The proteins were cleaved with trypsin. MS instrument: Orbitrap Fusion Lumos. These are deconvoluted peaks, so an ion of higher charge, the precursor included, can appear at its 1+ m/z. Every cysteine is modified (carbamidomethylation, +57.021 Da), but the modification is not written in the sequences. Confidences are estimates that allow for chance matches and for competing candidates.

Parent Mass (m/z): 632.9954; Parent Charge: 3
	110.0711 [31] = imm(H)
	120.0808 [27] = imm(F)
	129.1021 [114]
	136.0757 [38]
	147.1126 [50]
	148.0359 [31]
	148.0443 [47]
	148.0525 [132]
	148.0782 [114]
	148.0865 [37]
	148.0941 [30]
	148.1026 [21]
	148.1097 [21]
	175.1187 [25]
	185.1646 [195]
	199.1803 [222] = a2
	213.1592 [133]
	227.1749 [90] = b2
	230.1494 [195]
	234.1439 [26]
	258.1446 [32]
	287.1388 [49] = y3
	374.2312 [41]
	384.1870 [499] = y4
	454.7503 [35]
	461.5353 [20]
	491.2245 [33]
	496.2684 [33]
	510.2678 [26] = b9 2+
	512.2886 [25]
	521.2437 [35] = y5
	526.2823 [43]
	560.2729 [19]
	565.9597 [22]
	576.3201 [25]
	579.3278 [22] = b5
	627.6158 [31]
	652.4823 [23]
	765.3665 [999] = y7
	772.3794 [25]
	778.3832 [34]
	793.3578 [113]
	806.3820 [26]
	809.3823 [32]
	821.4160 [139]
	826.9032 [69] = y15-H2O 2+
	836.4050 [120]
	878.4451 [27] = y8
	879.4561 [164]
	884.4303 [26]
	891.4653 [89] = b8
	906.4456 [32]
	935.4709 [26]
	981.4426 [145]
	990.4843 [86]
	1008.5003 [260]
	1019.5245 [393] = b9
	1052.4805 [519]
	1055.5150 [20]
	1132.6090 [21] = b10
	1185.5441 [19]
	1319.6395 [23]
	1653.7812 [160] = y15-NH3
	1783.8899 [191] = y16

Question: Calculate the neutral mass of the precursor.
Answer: Take the m/z, subtract 1.00728, multiply what remains by 3, and you get 1895.964 Da.

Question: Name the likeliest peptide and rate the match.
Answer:
1) ILQSHPSQQLPFHPPGN	near certain, 99%

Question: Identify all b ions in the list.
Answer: b2, b5, b8, b9 and b10.